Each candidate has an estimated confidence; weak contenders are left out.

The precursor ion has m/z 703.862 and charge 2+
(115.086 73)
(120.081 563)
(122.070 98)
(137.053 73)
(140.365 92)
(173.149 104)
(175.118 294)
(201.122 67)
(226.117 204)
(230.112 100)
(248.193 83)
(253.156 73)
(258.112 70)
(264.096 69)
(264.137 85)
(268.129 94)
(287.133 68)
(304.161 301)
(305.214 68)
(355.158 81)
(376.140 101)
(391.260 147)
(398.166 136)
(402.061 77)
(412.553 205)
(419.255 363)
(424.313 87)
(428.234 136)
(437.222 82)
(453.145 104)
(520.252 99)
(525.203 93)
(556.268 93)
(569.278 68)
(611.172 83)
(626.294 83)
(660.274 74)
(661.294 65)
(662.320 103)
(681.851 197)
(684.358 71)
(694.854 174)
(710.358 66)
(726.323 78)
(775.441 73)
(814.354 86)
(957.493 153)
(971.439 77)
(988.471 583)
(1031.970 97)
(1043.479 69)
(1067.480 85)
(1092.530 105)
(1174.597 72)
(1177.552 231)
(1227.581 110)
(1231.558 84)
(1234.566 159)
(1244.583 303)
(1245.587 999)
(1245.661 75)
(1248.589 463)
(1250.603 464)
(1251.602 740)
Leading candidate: [TMTpro]-NPQTQTEER
Assignment confidence: firm
Intensity explained: 22%
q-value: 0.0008
Protein: E3 ubiquitin-protein ligase RNF213 (RNF213, Q63HN8)
Location: 5143-5151
Species: Homo sapiens
Order taken from the database: P2-T4, Q5-E7
Explained peaks: 175.118 is y1 | 304.161 is y2 | 662.320 is y5 | 988.471 is y8 | 419.255 is b1 | 287.133 is y2-NH3 | 971.439 is y8-NH3 | 957.493 is b6-NH3 | 391.260 is a1 | 694.854 is precursor-H2O²⁺ | 305.214 is intact tag

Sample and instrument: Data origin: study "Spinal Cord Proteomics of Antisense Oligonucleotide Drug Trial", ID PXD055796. This sample is of Homo sapiens origin. Sample details: run type: fraction series; material: spinal cord tissue; extract: high-pH reversed-phase peptide fraction; fraction: 28. Proteins were subjected to digestion with trypsin. MS instrument: Orbitrap Astral | fragmentation: HCD.